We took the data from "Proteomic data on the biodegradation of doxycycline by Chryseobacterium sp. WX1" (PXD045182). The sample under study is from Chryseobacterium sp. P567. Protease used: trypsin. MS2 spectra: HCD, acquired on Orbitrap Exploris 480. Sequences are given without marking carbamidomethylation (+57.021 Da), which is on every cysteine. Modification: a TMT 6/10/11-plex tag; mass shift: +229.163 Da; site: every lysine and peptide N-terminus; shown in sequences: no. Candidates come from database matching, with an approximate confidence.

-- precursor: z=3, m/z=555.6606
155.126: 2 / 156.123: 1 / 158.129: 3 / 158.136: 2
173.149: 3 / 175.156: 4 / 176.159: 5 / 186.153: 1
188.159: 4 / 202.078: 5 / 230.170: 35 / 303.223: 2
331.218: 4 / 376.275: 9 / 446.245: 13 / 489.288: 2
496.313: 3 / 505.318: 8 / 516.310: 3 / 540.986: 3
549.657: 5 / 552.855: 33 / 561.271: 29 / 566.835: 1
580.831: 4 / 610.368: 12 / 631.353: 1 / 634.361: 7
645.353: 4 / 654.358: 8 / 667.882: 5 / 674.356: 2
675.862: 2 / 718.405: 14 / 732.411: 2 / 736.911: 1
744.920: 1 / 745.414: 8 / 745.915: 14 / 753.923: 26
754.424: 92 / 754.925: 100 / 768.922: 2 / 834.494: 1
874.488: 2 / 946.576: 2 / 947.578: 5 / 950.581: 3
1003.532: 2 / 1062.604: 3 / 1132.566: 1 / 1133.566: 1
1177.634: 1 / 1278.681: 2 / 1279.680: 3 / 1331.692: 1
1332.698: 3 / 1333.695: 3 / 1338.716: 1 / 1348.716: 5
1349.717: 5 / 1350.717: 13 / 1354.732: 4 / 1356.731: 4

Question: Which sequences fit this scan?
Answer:
1. TDDLKEEK - almost certain

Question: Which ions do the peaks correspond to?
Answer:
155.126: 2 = ? / 156.123: 1 = ? / 158.129: 3 = ? / 158.136: 2 = ?
173.149: 3 = ? / 175.156: 4 = ? / 176.159: 5 = ? / 186.153: 1 = ?
188.159: 4 = ? / 202.078: 5 = ? / 230.170: 35 = whole tag / 303.223: 2 = a1+
331.218: 4 = b1+ / 376.275: 9 = y1+ / 446.245: 13 = b2+ / 489.288: 2 = ?
496.313: 3 = y4++ / 505.318: 8 = y2+ / 516.310: 3 = b5++ / 540.986: 3 = ?
549.657: 5 = precursor-H2O+++ / 552.855: 33 = y5++ / 561.271: 29 = b3+ / 566.835: 1 = ?
580.831: 4 = b6++ / 610.368: 12 = y6++ / 631.353: 1 = ? / 634.361: 7 = y3+
645.353: 4 = b7++ / 654.358: 8 = ? / 667.882: 5 = y7++ / 674.356: 2 = b4+
675.862: 2 = ? / 718.405: 14 = ? / 732.411: 2 = ? / 736.911: 1 = ?
744.920: 1 = ? / 745.414: 8 = ? / 745.915: 14 = ? / 753.923: 26 = ?
754.424: 92 = ? / 754.925: 100 = ? / 768.922: 2 = ? / 834.494: 1 = ?
874.488: 2 = ? / 946.576: 2 = ? / 947.578: 5 = ? / 950.581: 3 = ?
1003.532: 2 = ? / 1062.604: 3 = ? / 1132.566: 1 = ? / 1133.566: 1 = ?
1177.634: 1 = ? / 1278.681: 2 = ? / 1279.680: 3 = ? / 1331.692: 1 = ?
1332.698: 3 = ? / 1333.695: 3 = ? / 1338.716: 1 = ? / 1348.716: 5 = ?
1349.717: 5 = ? / 1350.717: 13 = ? / 1354.732: 4 = ? / 1356.731: 4 = ?

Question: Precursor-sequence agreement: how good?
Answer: Theory gives m/z 555.6606; the error is then -0.1 ppm.